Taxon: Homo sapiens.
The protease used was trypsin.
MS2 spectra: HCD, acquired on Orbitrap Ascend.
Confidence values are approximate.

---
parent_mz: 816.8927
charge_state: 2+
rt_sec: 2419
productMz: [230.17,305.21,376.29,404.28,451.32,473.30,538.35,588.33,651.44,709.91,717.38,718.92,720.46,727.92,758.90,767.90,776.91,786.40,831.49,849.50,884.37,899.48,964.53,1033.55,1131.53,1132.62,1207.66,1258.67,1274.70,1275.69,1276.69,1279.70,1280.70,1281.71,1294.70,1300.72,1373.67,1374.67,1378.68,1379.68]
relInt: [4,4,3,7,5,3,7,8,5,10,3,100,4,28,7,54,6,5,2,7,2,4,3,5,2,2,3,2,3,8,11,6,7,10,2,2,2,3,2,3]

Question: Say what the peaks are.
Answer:
451.32,y1
538.35,y2
651.44,y3
404.28,b1
720.46,y4-H3PO4
849.50,y5-H3PO4
964.53,y6-H3PO4
1131.53,y7-H3PO4
473.30,b2-H3PO4
588.33,b3-H3PO4
717.38,b4-H3PO4
884.37,b5-H3PO4
376.29,a1
767.90,precursor-H3PO4++
305.21,intact tag

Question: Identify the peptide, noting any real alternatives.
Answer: (+304.21)-VS(+79.97)DES(+79.97)LSK(+304.21)
Estimated confidence: 99%

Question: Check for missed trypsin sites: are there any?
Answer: Missed sites: 0.